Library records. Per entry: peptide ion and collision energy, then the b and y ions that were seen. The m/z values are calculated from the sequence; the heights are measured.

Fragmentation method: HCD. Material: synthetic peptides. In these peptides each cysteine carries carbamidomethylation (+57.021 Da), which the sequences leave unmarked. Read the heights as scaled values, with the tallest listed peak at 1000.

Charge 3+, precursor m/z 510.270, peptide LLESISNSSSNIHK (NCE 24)
147.113 ... 40 [y1]
227.175 ... 300 [b2]
284.172 ... 40 [y2]
356.218 ... 40 [b3]
386.701 ... 10 [y7^2]
397.256 ... 10 [y3]
443.250 ... 10 [b4]
443.723 ... 20 [y8^2]
487.239 ... 110 [y9^2]
543.781 ... 80 [y10^2]
587.297 ... 250 [y11^2]
598.331 ... 40 [y5]
651.818 ... 1000 [y12^2]
685.363 ... 60 [y6]
708.360 ... 240 [y13^2]
772.395 ... 60 [y7]
886.438 ... 40 [y8]
973.470 ... 100 [y9]

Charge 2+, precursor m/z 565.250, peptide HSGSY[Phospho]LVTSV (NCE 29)
118.086 ... 130 [y1]
205.118 ... 800 [y2]
225.098 ... 70 [b2]
306.166 ... 200 [y3]
363.136 ... 50 [b6^2]
369.152 ... 10 [b4]
412.671 ... 80 [b7^2]
463.194 ... 280 [b8^2]
612.181 ... 220 [b5]
725.265 ... 800 [b6]
824.334 ... 1000 [b7]
925.382 ... 280 [b8]
1012.414 ... 50 [b9]

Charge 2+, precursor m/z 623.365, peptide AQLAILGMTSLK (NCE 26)
147.113 ... 40 [y1]
200.103 ... 1000 [b2]
260.197 ... 20 [y2]
313.187 ... 450 [b3]
347.229 ... 50 [y3]
384.224 ... 330 [b4]
431.757 ... 20 [y8^2]
448.277 ... 60 [y4]
497.308 ... 240 [b5]
523.818 ... 30 [y10^2]
579.317 ... 50 [y5]
587.847 ... 20 [y11^2]
610.392 ... 90 [b6]
636.339 ... 630 [y6]
667.414 ... 20 [b7]
749.423 ... 660 [y7]
862.507 ... 500 [y8]
933.544 ... 690 [y9]
1046.628 ... 780 [y10]

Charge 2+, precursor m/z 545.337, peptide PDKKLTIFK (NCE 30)
147.113 ... 660 [y1]
213.087 ... 560 [b2]
235.142 ... 140 [b4^2]
294.181 ... 670 [y2]
341.182 ... 280 [b3]
342.208 ... 50 [b6^2]
398.750 ... 60 [b7^2]
407.265 ... 110 [y3]
439.297 ... 1000 [y7^2]
469.277 ... 140 [b4]
472.284 ... 280 [b8^2]
496.811 ... 420 [y8^2]
508.313 ... 220 [y4]
582.361 ... 140 [b5]
621.397 ... 450 [y5]
683.409 ... 120 [b6]
749.492 ... 580 [y6]
796.493 ... 310 [b7]
877.587 ... 460 [y7]
943.561 ... 300 [b8]
992.614 ... 340 [y8]

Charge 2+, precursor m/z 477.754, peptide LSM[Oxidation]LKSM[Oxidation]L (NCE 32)
132.102 ... 280 [y1]
201.123 ... 540 [b2]
279.137 ... 70 [y2]
348.159 ... 390 [b3]
366.169 ... 170 [y3]
412.206 ... 60 [b7^2]
421.212 ... 240 [y7^2]
461.243 ... 50 [b4]
494.264 ... 570 [y4]
589.338 ... 60 [b5]
607.348 ... 810 [y5]
676.370 ... 120 [b6]
754.384 ... 580 [y6]
823.405 ... 230 [b7]
841.416 ... 1000 [y7]

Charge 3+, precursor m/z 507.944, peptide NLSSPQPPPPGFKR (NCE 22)
175.119 ... 20 [y1]
228.134 ... 300 [b2]
315.166 ... 40 [b3]
351.208 ... 20 [y6^2]
399.735 ... 40 [y7^2]
402.198 ... 20 [b4]
448.261 ... 530 [y8^2]
560.817 ... 300 [y10^2]
604.333 ... 220 [y11^2]
627.310 ... 50 [b6]
647.849 ... 1000 [y12^2]
701.409 ... 80 [y6]
798.462 ... 70 [y7]
895.515 ... 230 [y8]

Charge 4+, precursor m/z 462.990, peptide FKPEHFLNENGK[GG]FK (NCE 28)
147.113 ... 350 [y1]
268.663 ... 170 [y3^2]
276.171 ... 920 [b2]
294.181 ... 960 [y2]
297.174 ... 90 [y4^2]
320.166 ... 140 [b5^2]
354.195 ... 60 [y5^2]
393.700 ... 120 [b6^2]
450.242 ... 190 [b7^2]
507.264 ... 720 [b8^2]
519.260 ... 100 [b12^3]
525.263 ... 150 [y12^3]
532.280 ... 50 [y8^2]
536.319 ... 540 [y3]
567.962 ... 40 [y13^3]
571.785 ... 660 [b9^2]
593.341 ... 1000 [y4]
605.814 ... 60 [y9^2]
628.807 ... 150 [b10^2]
639.325 ... 230 [b5]
707.383 ... 290 [y5]
786.393 ... 70 [b6]
836.426 ... 100 [y6]
899.477 ... 70 [b7]
950.469 ... 70 [y7]

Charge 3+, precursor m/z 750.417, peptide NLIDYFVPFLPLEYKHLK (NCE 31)
147.113 ... 40 [y1]
228.134 ... 1000 [b2]
260.197 ... 50 [y2]
341.218 ... 500 [b3]
397.256 ... 110 [y3]
456.245 ... 90 [b4]
514.300 ... 190 [y8^2]
525.351 ... 60 [y4]
570.842 ... 130 [y9^2]
619.309 ... 30 [b5]
644.377 ... 20 [y10^2]
688.414 ... 90 [y5]
692.903 ... 840 [y11^2]
742.437 ... 190 [y12^2]
766.377 ... 40 [b6]
815.971 ... 30 [y13^2]
817.457 ... 60 [y6]
865.445 ... 50 [b7]
897.503 ... 50 [y14^2]
930.541 ... 40 [y7]
955.017 ... 70 [y15^2]
995.527 ... 20 [b16^2]
1011.559 ... 60 [y16^2]
1027.594 ... 720 [y8]
1109.567 ... 10 [b9]
1140.678 ... 90 [y9]
1287.746 ... 50 [y10]
1384.799 ... 840 [y11]
1483.867 ... 30 [y12]

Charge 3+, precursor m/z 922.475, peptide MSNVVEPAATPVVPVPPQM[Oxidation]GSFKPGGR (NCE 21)
333.123 ... 88 [b3]
432.191 ... 235 [b4]
531.260 ... 177 [b5]
637.819 ... 206 [y12^2]
660.302 ... 265 [b6]
735.880 ... 118 [y14^2]
883.475 ... 177 [y17^2]
899.429 ... 29 [b9]
933.998 ... 88 [y18^2]
969.517 ... 59 [y19^2]
1000.477 ... 59 [b10]
1053.562 ... 1000 [y21^2]
1118.083 ... 382 [y22^2]
1167.617 ... 353 [y23^2]
1274.631 ... 59 [y12]
1470.752 ... 29 [y14]

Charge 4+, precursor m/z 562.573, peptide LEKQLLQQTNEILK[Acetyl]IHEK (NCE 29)
147.113 ... 130 [y1]
243.134 ... 240 [b2]
276.155 ... 140 [y2]
306.689 ... 30 [b5^2]
348.706 ... 40 [y5^2]
363.231 ... 30 [b6^2]
371.229 ... 70 [b3]
405.248 ... 190 [y6^2]
413.214 ... 410 [y3]
427.261 ... 30 [b7^2]
461.790 ... 60 [y7^2]
491.290 ... 30 [b8^2]
499.287 ... 150 [b4]
526.298 ... 430 [y4]
583.332 ... 120 [y9^2]
598.835 ... 30 [b10^2]
612.372 ... 530 [b5]
633.856 ... 330 [y10^2]
663.357 ... 290 [b11^2]
669.053 ... 170 [y16^3]
696.404 ... 640 [y5]
697.886 ... 210 [y11^2]
712.067 ... 70 [y17^3]
719.899 ... 30 [b12^2]
725.456 ... 240 [b6]
761.915 ... 180 [y12^2]
809.488 ... 1000 [y6]
818.457 ... 40 [y13^2]
853.514 ... 80 [b7]
874.999 ... 30 [y14^2]
922.572 ... 300 [y7]
981.573 ... 30 [b8]
1051.615 ... 110 [y8]
1165.658 ... 120 [y9]
1266.705 ... 90 [y10]